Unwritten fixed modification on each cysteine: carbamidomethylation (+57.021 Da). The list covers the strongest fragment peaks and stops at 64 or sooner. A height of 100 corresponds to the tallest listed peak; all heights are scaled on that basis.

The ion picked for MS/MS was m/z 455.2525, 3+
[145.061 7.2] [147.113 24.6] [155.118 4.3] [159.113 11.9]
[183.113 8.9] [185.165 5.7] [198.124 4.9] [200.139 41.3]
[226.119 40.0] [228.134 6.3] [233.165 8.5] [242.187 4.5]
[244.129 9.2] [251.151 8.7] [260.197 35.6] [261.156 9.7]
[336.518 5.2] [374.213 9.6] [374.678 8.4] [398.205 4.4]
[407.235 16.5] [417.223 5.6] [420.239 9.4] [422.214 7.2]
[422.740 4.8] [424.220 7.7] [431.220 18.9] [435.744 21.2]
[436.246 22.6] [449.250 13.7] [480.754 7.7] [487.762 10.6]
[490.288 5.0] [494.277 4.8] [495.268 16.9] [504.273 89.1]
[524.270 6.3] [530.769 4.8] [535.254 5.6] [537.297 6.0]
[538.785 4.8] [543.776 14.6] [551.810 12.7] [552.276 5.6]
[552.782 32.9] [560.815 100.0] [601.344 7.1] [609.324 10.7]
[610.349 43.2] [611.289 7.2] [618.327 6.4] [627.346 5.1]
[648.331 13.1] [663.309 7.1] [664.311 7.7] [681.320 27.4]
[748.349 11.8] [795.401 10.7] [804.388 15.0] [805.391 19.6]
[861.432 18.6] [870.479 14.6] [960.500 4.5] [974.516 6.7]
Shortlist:
- GSVLHSRHTELK (prob. 99%)
Modifications: none; Formula: C58H98N20O18; Precursor mass error: -0.8 ppm; Backbone bonds with an ion: 9 of 11; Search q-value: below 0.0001; Protein match: Alpha-2-macroglobulin receptor-associated protein (LRPAP1, P30533); Neutral mass: 1362.736 Da; Residues whose order the peaks leave open: S6-R7, T9-E10
Peaks accounted for: 147.113 -> y1, 260.197 -> y2, 490.288 -> y4, 627.346 -> y5, 870.479 -> y7, 435.744 -> y7++, 504.273 -> y8++, 560.815 -> y9++, 374.213 -> y9+++, 610.349 -> y10++, 407.235 -> y10+++, 436.246 -> y11+++, 145.061 -> b2, 244.129 -> b3, 494.277 -> b5, 552.782 -> b10++, 609.324 -> b11++, 242.187 -> y2-H2O, 495.268 -> y8-H2O++, 551.810 -> y9-H2O++, 601.344 -> y10-H2O++, 226.119 -> b3-H2O, 543.776 -> b10-H2O++, 449.250 -> parent-H2O+++, 251.151 -> int. LH

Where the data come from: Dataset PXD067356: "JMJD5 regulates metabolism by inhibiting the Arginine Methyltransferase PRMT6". The study covers Homo sapiens and Mus musculus. Sample details: genotype: JMJD5 wild type. Protein cleavage by trypsin. MS2 spectra: HCD, acquired on Orbitrap Fusion Lumos.